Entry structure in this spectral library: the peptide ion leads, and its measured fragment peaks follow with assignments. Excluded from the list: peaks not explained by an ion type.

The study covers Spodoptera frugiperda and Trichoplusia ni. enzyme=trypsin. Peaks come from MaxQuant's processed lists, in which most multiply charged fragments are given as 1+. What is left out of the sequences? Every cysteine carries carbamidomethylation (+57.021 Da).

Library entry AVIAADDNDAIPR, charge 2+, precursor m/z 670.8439
1170.579, 283 (y11)
1057.493, 999 (y10)
1040.469, 10 (y10-NH3)
986.455, 756 (y9)
915.418, 447 (y8)
800.391, 201 (y7)
685.364, 163 (y6)
585.791, 10 (y11²⁺)
571.319, 30 (y5)
456.293, 143 (y4)
385.257, 55 (y3)
355.234, 82 (b4)
284.197, 221 (b3)
272.172, 292 (y2)
256.166, 33 (int. IAA)
255.146, 34 (y2-NH3)
185.129, 100 (int. IA)
175.119, 27 (y1)
171.113, 229 (b2)
157.134, 60 (int. IA-CO)
143.118, 166 (a2)
Conf.: 99%